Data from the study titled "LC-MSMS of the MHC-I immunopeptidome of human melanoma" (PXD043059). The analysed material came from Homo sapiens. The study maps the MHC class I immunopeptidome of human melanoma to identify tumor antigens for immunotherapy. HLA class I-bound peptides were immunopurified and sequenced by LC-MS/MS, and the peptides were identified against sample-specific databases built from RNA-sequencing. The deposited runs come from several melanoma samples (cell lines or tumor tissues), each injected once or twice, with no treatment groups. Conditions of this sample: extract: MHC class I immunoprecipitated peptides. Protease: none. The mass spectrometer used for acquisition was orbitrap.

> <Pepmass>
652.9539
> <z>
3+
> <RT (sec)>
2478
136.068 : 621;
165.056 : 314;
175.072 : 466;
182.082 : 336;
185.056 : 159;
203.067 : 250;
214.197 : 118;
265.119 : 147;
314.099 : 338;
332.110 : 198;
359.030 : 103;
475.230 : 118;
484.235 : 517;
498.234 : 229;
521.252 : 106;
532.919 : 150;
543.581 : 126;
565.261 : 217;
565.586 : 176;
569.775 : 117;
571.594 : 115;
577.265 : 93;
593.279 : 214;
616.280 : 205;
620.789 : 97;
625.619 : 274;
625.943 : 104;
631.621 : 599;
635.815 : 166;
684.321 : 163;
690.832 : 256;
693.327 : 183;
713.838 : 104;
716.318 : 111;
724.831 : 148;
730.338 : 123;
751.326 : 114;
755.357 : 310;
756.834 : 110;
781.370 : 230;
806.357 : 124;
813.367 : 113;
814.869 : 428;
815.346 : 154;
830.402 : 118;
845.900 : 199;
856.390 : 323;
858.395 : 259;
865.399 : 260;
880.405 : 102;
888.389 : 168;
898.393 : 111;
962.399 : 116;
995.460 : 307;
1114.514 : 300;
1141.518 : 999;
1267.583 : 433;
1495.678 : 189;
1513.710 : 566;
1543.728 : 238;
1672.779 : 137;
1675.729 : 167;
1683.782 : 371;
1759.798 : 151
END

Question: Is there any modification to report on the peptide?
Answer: Yes, the peptide carries oxidation on M14.

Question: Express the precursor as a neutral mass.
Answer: First m/z − 1.00728, then × 3: 1955.840 Da.

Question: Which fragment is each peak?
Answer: 182.08: y1 +Y, 962.40: y7, 756.83: y11(2+), 813.37: y12(2+) +I, 203.07: b2 +DS, 332.11: b3 +E, 730.34: b6 +IER, 858.40: b7 +Q, 995.46: b8 +H, 498.23: b8(2+), 635.82: b10(2+) +FK, 693.33: b11(2+) +D, 1513.71: b12 +Q, 814.87: b13(2+) +D, 888.39: b14(2+) +M[+15.9949], 265.12: y2-CH4SO, 751.33: y6-CH4SO, 898.39: y7-CH4SO, 724.83: y11-CH4SO(2+), 781.37: y12-CH4SO(2+), 185.06: b2-H2O, 314.10: b3-H2O, 684.32: b11-H2O(2+), 806.36: b13-NH3(2+), 175.07: a2, 830.40: a7, 631.62: precursor-CH4SO(3+)

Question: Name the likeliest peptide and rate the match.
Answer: DSEIERQHFKDQDM[+15.9949]Y
Chance of being right: 0.99

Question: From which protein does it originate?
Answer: Oxysterol-binding protein-related protein 8 (OSBPL8, Q9BZF1), residues 313 to 327.

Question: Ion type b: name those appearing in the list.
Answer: b2, b3, b6, b7, b8, b10, b11, b12, b13 and b14.

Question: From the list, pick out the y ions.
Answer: y1, y7, y11 and y12.